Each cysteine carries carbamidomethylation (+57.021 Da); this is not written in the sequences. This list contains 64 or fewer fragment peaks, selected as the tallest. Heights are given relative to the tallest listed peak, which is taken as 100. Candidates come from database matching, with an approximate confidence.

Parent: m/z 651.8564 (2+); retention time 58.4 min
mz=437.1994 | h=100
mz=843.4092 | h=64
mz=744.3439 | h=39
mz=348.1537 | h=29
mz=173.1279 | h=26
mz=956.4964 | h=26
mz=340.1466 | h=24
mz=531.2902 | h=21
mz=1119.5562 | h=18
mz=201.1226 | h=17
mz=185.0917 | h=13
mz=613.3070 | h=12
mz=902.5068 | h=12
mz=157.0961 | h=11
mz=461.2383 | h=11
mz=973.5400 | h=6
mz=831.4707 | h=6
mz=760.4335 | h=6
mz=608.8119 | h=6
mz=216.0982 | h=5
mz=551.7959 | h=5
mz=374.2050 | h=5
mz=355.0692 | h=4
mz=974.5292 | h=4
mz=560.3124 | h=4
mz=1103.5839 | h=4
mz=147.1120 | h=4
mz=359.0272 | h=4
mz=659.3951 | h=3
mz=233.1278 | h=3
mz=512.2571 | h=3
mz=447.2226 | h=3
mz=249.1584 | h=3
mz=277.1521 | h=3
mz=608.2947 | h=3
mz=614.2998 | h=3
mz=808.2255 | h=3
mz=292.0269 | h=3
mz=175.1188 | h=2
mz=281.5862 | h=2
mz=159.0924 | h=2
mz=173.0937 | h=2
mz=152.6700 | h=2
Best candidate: SLEAAATKPTWK (99%)
Modifications: none | Chemical formula: C59H95N15O18 | Theoretical neutral mass: 1301.6980 Da | Taxon: Bdellovibrio bacteriovorus
Explained peaks: 147.1120 = y1 | 159.0924 = W immonium | 173.1279 = a2 | 201.1226 = b2 | 531.2902 = y4 | 551.7959 = y10 2+ | 760.4335 = y6 | 831.4707 = y7 | 902.5068 = y8 | 973.5400 = y9
Further peaks fit a co-eluting peptide: SPYIVMTHAER, 2+, precursor 652.33. Ions: 175.1188 = y1 | 185.0917 = b2 | 348.1537 = b3 | 461.2383 = b4 | 512.2571 = y4 | 613.3070 = y5 | 744.3439 = y6 | 843.4092 = y7 | 956.4964 = y8 | 1119.5562 = y9

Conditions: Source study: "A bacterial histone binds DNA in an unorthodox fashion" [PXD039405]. Proteins were proteolysed with trypsin. Ions fragmented via HCD.